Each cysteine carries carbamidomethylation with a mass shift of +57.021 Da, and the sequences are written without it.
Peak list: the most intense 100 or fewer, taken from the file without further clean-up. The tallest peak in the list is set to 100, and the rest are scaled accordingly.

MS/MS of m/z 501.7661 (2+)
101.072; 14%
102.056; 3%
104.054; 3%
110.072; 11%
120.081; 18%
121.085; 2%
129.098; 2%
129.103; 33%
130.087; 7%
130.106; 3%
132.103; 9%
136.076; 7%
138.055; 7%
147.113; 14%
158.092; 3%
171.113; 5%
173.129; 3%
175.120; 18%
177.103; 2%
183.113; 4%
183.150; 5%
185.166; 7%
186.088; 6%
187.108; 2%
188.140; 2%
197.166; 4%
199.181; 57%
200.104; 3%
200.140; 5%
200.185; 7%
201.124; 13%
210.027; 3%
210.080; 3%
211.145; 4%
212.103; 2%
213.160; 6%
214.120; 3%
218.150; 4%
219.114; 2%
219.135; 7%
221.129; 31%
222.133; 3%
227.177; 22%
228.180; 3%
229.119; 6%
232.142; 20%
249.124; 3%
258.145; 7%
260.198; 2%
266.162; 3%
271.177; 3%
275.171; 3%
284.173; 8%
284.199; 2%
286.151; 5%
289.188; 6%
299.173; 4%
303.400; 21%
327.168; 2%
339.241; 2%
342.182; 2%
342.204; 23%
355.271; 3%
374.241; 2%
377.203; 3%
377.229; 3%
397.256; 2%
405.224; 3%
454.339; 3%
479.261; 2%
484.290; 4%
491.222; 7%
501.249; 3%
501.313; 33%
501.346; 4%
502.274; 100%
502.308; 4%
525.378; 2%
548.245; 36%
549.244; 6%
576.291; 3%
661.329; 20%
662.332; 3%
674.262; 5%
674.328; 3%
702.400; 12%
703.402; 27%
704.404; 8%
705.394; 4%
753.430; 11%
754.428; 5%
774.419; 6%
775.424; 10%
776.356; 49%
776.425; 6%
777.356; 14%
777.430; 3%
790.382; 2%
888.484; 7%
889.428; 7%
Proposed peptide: LLDIGSGDGR (near certain, 99%)
Mods: none
Chemical formula: C41H71N13O16
Error: +3.5 ppm
Share of listed intensity explained: 32%
Bonds covered: 6 of 9
Source protein: ATP synthase subunit C lysine N-methyltransferase (mat1, Q9VDC8)
Organism: Drosophila melanogaster
Precursor neutral mass: 1001.518 Da
Annotation:
m/z 158.092: y1-NH3
m/z 175.120: y1
m/z 199.181: a2
m/z 200.185: a2 iso1
m/z 227.177: b2
m/z 228.180: b2 iso1
m/z 232.142: y2
m/z 258.145: internal IGS
m/z 342.204: b3
m/z 491.222: y5
m/z 548.245: y6
m/z 549.244: y6 iso1
m/z 661.329: y7
m/z 662.332: y7 iso1
m/z 776.356: y8
m/z 777.356: y8 iso1

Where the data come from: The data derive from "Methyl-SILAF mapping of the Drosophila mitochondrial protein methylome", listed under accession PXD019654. Derived from Drosophila melanogaster. Proteolytic enzyme: trypsin. Precursors were fragmented using HCD.